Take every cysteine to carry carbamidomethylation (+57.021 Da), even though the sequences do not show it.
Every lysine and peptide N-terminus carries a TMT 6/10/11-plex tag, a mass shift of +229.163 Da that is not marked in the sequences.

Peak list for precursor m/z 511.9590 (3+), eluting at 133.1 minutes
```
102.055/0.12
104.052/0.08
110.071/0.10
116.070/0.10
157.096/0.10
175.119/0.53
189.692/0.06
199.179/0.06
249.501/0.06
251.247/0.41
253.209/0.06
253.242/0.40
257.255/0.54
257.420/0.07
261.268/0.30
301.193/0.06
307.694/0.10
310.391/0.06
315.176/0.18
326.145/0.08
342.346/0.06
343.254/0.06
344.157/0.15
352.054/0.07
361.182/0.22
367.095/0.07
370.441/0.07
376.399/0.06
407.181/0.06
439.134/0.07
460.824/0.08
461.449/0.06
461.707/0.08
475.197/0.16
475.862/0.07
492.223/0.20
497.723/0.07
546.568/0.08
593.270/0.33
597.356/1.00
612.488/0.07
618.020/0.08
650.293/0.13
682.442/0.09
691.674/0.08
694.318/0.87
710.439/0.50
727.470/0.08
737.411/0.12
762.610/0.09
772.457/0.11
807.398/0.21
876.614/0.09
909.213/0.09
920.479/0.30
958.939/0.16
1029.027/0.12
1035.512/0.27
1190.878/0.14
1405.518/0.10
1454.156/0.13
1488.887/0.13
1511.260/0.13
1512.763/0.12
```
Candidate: LRDLLTTMGER 99%
Modifications: only the fixed ones | Elemental formula: C62[13C]4H117N18[15N]O20S | Calculated monoisotopic mass: 1532.8548 Da | Error: +0.3 ppm | Share of listed intensity explained: 48% | Backbone bonds with an ion: 9 of 10 | From protein: Myosin regulatory light chain 12 (MGAL_10B075508, A0A8B6H870) | Location: 123-133 | Protein's organism: Mytilus galloprovincialis | Observed mass: 1532.855 Da | Stretches of unproven order: G9-E10
Assignments: {"175.119": "y1", "361.182": "y3", "492.223": "y4", "593.270": "y5", "694.318": "y6", "807.398": "y7", "920.479": "y8", "1035.512": "y9", "343.254": "b1", "307.694": "b3++", "727.470": "b4", "344.157": "y3-NH3", "475.197": "y4-NH3", "597.356": "b3-NH3", "710.439": "b4-NH3", "102.055": "imm(E)", "104.052": "imm(M)"}

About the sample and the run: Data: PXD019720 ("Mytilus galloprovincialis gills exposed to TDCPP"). The biological source of the sample is Mytilus galloprovincialis. Sample conditions: run type: fraction series; material: gills; mixed conditions: control, solvent control (acetone) and TDCPP 10 µg/L at 7 and 28 days; extract: high pH reversed-phase peptide fraction; fraction: fraction 7. Proteolysis was carried out with trypsin. MS/MS acquired on LTQ Orbitrap Elite.